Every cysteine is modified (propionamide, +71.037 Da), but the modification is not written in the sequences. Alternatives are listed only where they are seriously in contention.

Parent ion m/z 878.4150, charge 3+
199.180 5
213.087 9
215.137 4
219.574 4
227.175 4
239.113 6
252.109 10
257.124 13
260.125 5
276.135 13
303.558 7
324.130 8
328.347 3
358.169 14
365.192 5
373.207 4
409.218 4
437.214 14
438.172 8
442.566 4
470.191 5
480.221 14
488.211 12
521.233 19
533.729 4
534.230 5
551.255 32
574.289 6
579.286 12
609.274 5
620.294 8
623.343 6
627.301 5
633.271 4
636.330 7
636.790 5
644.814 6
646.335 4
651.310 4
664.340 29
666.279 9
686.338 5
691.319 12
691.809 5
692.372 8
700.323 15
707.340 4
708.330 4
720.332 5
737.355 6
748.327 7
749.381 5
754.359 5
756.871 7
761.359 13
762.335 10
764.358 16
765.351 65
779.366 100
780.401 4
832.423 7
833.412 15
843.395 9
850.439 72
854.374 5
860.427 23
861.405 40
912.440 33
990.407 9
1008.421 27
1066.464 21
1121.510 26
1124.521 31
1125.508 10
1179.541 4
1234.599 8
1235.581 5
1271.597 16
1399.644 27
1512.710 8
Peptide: SATLIHSSDPDFQILEDGSVYTTH (prob. 99%)
Modifications: none; Chemical formula: C115H173N29O42; Calculated monoisotopic mass: 2632.2293 Da; Precursor error: -2.3 ppm; Bonds covered: 15 of 23; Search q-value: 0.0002; Protein match: Desmocollin-2 (DSC2, P33545); Location: 14-37; Observed mass: 2632.223 Da; Specificity: one end was not made by the enzyme; Order taken from the database: S1-T3, I5-H6, S7-D9, P10-D11, E16-D17, T23-H24
Peak annotations:
  239.113 y2-H2O
  257.124 y2
  260.125 b3
  358.169 y3
  373.207 b4
  488.211 int(PDFQ)
  521.233 y4
  620.294 y5
  623.343 b6
  627.301 b12-H2O++
  691.319 b13-H2O++
  691.809 b13-NH3++
  692.372 b7-H2O
  700.323 b13++
  707.340 y6
  756.871 b14++
  764.358 y7
  861.405 y15++
  912.440 b9
  990.407 y9-H2O
  1008.421 y9
  1121.510 y10
  1124.521 b11
  1234.599 y11
  1271.597 b12
  1399.644 b13
  1512.710 b14

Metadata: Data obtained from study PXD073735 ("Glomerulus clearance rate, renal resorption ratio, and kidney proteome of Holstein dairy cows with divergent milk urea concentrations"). Species sampled: Bos taurus. Conditions of this sample: strain: German Holstein; material: kidney cortex and medulla; medium: total mixed ration, 15% crude protein. Enzyme: trypsin. Spectrometer: Q Exactive HF.